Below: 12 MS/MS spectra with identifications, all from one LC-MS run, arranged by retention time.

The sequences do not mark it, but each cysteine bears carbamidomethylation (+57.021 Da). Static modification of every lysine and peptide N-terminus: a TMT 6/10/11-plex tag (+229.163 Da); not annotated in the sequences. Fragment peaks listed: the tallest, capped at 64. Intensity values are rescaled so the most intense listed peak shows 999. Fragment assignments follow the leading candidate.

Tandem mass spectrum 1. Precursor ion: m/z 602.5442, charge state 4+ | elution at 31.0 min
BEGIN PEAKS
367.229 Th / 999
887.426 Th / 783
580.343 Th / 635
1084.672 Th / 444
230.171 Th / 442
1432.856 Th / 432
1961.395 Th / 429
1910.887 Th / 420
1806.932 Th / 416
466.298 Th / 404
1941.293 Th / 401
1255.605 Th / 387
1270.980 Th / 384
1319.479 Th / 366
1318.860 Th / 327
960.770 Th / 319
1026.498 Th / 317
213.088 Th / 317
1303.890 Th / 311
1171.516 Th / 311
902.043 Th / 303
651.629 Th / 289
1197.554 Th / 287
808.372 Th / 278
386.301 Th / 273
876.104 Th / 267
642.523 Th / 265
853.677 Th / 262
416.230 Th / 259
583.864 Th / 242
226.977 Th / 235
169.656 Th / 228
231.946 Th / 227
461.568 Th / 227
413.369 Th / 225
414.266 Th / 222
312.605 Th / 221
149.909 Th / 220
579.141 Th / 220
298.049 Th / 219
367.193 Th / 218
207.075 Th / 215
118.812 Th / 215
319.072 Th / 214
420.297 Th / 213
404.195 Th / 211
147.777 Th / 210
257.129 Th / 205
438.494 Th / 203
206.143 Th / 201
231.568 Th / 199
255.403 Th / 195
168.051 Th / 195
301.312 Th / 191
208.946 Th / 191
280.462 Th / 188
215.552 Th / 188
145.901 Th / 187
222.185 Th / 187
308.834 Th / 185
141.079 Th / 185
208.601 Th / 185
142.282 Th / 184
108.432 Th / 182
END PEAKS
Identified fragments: y4+ at 416.230; y9+ at 887.426; y16++ at 808.372; b1+ at 367.229; b2+ at 466.298; b3+ at 580.343; y10-NH3+ at 1026.498; tag ion at 230.171
What it could be:
#1 HVNPDSNDNAARPSSAEPGSR [90%]
Modifications: only the fixed ones
Formula: C94[13C]4H156N33[15N]O37

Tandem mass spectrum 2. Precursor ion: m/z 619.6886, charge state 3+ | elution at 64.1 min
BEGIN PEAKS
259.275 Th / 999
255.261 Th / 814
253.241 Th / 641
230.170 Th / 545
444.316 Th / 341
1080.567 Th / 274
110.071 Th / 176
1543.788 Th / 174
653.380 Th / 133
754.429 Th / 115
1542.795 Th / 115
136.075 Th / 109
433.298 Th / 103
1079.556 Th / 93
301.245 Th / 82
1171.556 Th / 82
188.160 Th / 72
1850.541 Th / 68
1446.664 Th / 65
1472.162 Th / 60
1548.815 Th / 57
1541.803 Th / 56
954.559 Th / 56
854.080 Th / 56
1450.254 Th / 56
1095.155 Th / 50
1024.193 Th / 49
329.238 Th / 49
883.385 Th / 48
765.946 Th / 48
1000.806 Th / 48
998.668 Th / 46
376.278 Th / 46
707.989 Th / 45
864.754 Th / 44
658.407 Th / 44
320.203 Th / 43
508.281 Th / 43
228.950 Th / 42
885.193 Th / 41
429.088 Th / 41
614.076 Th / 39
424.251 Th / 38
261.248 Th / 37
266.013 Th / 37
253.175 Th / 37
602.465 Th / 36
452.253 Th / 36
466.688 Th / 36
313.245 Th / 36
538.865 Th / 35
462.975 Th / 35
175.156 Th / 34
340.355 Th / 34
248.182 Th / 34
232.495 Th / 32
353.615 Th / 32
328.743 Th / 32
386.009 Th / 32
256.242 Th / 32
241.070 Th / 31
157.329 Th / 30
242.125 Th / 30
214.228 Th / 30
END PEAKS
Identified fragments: y1+ at 376.278; y2+ at 433.298; y4+ at 653.380; y5+ at 754.429; y8+ at 1171.556; b1+ at 329.238; a1+ at 301.245; Y immonium at 136.075; tag ion at 230.170
What it could be:
#1 VKECQTGYGK [90%]
Modifications: only the fixed ones
Formula: C73[13C]12H140N17[15N]3O23S

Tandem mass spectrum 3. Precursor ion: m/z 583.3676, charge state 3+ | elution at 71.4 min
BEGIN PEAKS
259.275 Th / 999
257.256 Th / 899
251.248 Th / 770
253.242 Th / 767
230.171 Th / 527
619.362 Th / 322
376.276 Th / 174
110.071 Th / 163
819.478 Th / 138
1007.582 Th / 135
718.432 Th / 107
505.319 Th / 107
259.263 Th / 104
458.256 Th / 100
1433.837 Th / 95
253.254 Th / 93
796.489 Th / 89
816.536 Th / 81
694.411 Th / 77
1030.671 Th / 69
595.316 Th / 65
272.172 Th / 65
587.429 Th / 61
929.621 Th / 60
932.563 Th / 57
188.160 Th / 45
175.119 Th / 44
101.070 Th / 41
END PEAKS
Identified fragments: y1+ at 376.276; y2+ at 505.319; y3+ at 619.362; y4+ at 718.432; y5+ at 819.478; y6+ at 932.563; b1+ at 587.429; b4+ at 816.536; b5+ at 929.621; b6+ at 1030.671; tag ion at 230.171
What it could be:
#1 KAGTLTVNEK [99%]
Modifications: only the fixed ones
Formula: C69[13C]12H141N16[15N]3O22

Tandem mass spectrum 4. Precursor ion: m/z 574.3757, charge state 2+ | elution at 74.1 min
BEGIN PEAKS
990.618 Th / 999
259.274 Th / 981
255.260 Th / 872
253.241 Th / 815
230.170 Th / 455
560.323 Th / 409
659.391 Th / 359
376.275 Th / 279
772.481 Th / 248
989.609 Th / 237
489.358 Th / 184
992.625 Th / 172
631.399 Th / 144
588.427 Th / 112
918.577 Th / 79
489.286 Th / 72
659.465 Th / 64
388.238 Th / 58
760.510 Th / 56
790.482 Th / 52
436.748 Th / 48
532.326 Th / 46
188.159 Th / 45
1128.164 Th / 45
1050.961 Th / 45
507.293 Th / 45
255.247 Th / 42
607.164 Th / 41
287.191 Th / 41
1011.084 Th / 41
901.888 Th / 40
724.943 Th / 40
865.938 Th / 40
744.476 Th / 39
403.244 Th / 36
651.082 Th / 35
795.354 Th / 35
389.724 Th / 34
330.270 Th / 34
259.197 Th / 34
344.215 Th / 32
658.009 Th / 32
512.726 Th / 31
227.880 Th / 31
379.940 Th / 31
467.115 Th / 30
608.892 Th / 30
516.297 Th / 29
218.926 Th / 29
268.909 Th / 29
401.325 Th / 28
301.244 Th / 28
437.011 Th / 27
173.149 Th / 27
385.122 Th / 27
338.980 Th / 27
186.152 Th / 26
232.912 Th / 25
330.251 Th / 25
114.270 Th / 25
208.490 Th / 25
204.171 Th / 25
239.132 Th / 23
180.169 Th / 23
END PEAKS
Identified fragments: y1+ at 376.275; y2+ at 489.358; y3+ at 588.427; y4+ at 659.465; y5+ at 760.510; b1+ at 287.191; b2+ at 388.238; b3+ at 489.286; b4+ at 560.323; b5+ at 659.391; b6+ at 772.481; a1+ at 259.197; a4+ at 532.326; a5+ at 631.399; a6+ at 744.476; tag ion at 230.170
What it could be:
#1 GTTAVLK [99%]
Modifications: only the fixed ones
Formula: C46[13C]8H96N10[15N]2O14

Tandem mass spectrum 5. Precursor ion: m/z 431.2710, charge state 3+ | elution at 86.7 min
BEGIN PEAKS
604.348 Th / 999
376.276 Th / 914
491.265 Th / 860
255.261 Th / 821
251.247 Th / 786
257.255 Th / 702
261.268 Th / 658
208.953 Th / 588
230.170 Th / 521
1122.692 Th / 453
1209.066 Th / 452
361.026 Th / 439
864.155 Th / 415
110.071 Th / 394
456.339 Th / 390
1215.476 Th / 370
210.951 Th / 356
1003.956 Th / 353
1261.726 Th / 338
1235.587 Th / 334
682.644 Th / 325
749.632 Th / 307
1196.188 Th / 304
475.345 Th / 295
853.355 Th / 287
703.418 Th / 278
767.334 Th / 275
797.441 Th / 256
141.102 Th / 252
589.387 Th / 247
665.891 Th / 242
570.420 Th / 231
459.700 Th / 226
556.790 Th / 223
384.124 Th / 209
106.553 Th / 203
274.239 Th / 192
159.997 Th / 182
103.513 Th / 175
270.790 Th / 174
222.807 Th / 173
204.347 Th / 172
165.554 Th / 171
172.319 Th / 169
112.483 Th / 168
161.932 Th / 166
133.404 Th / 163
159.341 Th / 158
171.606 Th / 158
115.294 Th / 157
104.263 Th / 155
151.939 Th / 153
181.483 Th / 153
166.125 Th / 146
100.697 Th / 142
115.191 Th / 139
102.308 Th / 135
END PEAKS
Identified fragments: y1+ at 376.276; y2+ at 475.345; y3+ at 589.387; b3+ at 491.265; b4+ at 604.348; b5+ at 703.418; tag ion at 230.170
What it could be:
#1 SSSLVNVK [95%]
Modifications: only the fixed ones
Formula: C51[13C]8H104N12[15N]2O17

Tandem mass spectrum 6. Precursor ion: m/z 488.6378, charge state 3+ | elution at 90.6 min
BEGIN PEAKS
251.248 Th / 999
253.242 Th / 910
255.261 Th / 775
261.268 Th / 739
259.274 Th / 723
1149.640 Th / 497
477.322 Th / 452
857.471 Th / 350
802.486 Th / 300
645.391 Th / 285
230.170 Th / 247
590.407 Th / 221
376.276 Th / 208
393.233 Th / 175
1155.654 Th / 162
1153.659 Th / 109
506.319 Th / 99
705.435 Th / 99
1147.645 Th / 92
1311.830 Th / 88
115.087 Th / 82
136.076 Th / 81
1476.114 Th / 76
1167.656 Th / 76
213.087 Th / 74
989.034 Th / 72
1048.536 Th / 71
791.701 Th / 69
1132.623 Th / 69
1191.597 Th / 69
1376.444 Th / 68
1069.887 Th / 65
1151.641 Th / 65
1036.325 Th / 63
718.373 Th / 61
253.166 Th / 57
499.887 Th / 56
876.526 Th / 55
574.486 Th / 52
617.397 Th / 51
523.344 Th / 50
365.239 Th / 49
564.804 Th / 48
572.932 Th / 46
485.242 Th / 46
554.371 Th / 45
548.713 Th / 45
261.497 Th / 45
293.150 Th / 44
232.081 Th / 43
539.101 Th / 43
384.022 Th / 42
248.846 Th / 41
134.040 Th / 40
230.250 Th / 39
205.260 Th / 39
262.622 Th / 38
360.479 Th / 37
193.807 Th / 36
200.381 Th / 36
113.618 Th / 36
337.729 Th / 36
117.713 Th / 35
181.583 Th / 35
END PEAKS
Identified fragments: y1+ at 376.276; y2+ at 477.322; y3+ at 590.407; y4+ at 705.435; y5+ at 802.486; b1+ at 393.233; b2+ at 506.319; b3-NH3+ at 645.391; b5-NH3+ at 857.471; a1+ at 365.239; Y immonium at 136.076; tag ion at 230.170
What it could be:
#1 YLRPDITK [99%]
Modifications: only the fixed ones
Formula: C62[13C]8H116N14[15N]2O17

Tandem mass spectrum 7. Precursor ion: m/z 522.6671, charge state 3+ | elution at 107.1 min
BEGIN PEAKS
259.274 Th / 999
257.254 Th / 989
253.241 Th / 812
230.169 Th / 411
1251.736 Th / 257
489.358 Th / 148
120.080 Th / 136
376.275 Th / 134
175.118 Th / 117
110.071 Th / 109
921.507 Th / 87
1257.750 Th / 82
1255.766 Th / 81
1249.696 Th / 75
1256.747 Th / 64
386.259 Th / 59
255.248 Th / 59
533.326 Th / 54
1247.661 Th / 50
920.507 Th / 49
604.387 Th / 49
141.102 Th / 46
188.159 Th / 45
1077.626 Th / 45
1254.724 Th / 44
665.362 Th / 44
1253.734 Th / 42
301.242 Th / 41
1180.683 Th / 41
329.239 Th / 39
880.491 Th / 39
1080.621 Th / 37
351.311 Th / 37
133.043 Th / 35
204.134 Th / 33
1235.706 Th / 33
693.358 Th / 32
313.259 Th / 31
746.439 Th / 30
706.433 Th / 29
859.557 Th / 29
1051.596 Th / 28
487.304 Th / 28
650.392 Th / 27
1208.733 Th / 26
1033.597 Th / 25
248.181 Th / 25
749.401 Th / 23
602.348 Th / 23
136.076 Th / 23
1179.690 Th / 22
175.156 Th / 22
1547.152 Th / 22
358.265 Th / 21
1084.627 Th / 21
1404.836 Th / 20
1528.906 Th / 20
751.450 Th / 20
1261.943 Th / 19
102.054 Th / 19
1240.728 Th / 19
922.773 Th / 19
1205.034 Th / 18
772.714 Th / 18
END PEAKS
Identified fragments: y1+ at 376.275; y2+ at 489.358; y3+ at 604.387; y4+ at 751.450; y5+ at 880.491; b1+ at 329.239; b5+ at 1077.626; y1-H2O+ at 358.265; a1+ at 301.242; E immonium at 102.054; F immonium at 120.080; tag ion at 230.169
What it could be:
#1 VKEFDLK [90%]
Modifications: only the fixed ones
Formula: C65[13C]12H127N12[15N]3O18

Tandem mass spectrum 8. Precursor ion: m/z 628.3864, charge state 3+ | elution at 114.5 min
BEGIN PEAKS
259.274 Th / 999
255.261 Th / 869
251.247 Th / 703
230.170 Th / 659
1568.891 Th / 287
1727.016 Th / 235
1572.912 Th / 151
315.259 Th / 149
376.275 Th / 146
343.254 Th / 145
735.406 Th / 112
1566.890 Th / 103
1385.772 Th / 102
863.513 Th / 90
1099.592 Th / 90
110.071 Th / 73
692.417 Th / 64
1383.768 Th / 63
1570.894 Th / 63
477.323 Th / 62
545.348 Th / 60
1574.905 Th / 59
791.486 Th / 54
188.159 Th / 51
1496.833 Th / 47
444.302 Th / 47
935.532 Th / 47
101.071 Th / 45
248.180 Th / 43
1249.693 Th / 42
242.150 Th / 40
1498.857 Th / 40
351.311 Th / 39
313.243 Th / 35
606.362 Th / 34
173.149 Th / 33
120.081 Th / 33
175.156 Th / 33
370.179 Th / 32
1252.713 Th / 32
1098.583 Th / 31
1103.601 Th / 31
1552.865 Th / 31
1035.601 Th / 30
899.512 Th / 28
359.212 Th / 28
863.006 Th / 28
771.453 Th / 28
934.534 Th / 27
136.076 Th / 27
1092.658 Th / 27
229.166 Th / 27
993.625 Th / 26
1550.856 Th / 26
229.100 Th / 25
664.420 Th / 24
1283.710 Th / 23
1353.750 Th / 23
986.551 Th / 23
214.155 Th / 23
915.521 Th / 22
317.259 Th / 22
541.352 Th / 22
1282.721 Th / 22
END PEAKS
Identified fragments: y1+ at 376.275; y2+ at 477.323; y3+ at 606.362; y4+ at 735.406; y5+ at 1092.658; b1+ at 343.254; b2+ at 444.302; b3+ at 545.348; b4+ at 692.417; b5+ at 791.486; a1+ at 315.259; a4+ at 664.420; F immonium at 120.081; tag ion at 230.170
What it could be:
#1 ITTFVKEETK [90%]
Modifications: only the fixed ones
Formula: C78[13C]12H150N15[15N]3O24

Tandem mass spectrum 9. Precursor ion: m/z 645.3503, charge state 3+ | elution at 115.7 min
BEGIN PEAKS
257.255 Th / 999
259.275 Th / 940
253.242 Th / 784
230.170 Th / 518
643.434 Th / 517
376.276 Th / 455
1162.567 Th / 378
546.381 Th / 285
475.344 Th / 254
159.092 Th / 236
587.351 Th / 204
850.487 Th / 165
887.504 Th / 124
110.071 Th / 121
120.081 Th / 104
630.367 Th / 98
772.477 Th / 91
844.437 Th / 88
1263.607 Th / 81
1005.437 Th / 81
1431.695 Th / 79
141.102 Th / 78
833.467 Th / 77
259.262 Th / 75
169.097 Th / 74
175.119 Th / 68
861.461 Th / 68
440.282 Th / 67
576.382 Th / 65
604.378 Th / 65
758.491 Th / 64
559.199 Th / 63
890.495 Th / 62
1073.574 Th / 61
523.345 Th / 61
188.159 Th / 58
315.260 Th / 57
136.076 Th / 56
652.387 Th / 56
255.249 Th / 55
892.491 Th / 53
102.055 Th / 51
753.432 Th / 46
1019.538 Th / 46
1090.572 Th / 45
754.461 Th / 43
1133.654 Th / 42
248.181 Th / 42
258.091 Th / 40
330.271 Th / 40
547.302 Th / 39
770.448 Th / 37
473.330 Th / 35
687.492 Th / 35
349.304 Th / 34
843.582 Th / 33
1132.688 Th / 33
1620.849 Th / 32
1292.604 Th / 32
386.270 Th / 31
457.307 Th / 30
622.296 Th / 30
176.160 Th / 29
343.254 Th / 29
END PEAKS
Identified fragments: y1+ at 376.276; y2+ at 475.344; y3+ at 546.381; y4+ at 643.434; y5+ at 772.477; y6+ at 887.504; y7+ at 1073.574; b1+ at 386.270; b2+ at 457.307; b3+ at 604.378; b5+ at 861.461; b7+ at 1162.567; y5-H2O+ at 754.461; b2-NH3+ at 440.282; b3-NH3+ at 587.351; b5-NH3+ at 844.437; a3+ at 576.382; a5+ at 833.467; PCWD internal at 559.199; E immonium at 102.055; F immonium at 120.081; W immonium at 159.092; tag ion at 230.170
What it could be:
#1 RAFPCWDEPAVK [99%]
Modifications: only the fixed ones
Formula: C83[13C]8H138N20[15N]2O22S

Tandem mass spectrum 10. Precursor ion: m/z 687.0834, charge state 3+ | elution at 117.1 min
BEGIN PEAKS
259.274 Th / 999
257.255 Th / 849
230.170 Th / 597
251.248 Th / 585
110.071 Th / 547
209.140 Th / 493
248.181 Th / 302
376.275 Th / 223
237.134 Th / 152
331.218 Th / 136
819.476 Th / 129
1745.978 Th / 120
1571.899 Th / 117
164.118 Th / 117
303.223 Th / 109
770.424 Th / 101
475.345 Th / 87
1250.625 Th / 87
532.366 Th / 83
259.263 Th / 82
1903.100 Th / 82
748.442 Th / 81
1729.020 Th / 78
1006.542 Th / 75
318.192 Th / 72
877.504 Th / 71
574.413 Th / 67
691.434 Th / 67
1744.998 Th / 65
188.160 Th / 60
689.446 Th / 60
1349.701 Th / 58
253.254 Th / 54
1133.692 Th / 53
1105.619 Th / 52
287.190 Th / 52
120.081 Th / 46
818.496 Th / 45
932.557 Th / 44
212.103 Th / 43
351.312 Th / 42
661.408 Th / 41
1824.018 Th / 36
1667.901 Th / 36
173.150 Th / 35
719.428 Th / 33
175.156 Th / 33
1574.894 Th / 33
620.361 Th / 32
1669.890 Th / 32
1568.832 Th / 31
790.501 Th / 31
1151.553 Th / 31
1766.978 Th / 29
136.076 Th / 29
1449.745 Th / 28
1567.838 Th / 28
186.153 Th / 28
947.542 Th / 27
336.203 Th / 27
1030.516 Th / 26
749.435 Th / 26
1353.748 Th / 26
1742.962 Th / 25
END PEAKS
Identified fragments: y1+ at 376.275; y2+ at 475.345; y3+ at 532.366; y4+ at 661.408; y5+ at 748.442; y6+ at 819.476; y7+ at 932.557; y12+ at 1729.020; b1+ at 331.218; b5+ at 770.424; a1+ at 303.223; tag ion at 230.170
What it could be:
#1 TPNLDKLASEGVK [90%]
Modifications: only the fixed ones
Formula: C83[13C]12H162N19[15N]3O27

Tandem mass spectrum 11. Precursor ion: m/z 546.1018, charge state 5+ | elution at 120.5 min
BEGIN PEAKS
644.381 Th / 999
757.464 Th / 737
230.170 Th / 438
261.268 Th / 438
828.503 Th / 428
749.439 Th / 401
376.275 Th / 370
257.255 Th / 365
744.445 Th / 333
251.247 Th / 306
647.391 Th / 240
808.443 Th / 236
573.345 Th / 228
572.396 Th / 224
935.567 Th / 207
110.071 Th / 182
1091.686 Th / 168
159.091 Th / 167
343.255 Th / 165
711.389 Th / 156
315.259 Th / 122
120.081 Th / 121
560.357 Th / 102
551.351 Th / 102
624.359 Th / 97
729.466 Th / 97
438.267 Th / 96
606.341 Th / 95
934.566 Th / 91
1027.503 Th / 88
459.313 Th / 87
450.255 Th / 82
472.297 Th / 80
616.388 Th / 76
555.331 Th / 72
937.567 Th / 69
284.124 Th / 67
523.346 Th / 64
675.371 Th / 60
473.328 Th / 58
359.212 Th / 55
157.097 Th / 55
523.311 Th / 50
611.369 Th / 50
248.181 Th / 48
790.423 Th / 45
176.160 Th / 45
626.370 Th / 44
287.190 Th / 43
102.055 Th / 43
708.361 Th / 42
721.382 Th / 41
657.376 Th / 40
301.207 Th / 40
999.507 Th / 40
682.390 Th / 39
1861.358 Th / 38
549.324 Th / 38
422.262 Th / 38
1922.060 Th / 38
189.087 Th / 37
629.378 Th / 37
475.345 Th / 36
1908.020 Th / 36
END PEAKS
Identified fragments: y1+ at 376.275; y2+ at 475.345; y3+ at 572.396; b1+ at 301.207; b2+ at 438.267; b3+ at 551.351; b4+ at 682.390; b7+ at 1027.503; a7+ at 999.507; E immonium at 102.055; H immonium at 110.071; W immonium at 159.091; tag ion at 230.170
What it could be:
#1 AHLMSEEVPADWDSKPVK [90%]
Modifications: only the fixed ones
Formula: C114[13C]12H199N26[15N]3O35S

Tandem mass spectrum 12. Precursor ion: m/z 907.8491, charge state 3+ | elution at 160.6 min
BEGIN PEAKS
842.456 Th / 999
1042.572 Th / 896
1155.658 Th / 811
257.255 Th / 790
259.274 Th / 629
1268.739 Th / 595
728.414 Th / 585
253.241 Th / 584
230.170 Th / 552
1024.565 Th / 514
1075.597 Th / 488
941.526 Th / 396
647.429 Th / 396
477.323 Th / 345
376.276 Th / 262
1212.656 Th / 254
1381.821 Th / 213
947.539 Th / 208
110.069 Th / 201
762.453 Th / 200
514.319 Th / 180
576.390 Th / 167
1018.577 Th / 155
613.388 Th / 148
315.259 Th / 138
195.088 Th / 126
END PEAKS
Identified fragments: y1+ at 376.276; y2+ at 477.323; y3+ at 576.390; y4+ at 647.429; y5+ at 762.453; y7+ at 947.539; y8+ at 1018.577; y9+ at 1075.597; y10+ at 1212.656; b3+ at 514.319; b4+ at 613.388; b5+ at 728.414; b6+ at 842.456; b7+ at 941.526; b8+ at 1042.572; b9+ at 1155.658; b10+ at 1268.739; b11+ at 1381.821; b8-H2O+ at 1024.565; a1+ at 315.259; HG internal at 195.088; H immonium at 110.069; tag ion at 230.170
What it could be:
#1 LGNVDNVTLLLQHGANADAVTK [99%]
Modifications: only the fixed ones
Formula: C113[13C]8H203N31[15N]2O37

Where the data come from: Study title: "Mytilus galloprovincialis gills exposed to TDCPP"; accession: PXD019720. Species sampled: Mytilus galloprovincialis. Sample conditions: run type: fraction series; material: gills; mixed conditions: control, solvent control (acetone) and TDCPP 10 µg/L at 7 and 28 days; extract: high pH reversed-phase peptide fraction; fraction: fraction 6. The protein sample was treated with trypsin for digestion. Instrument used: LTQ Orbitrap Elite.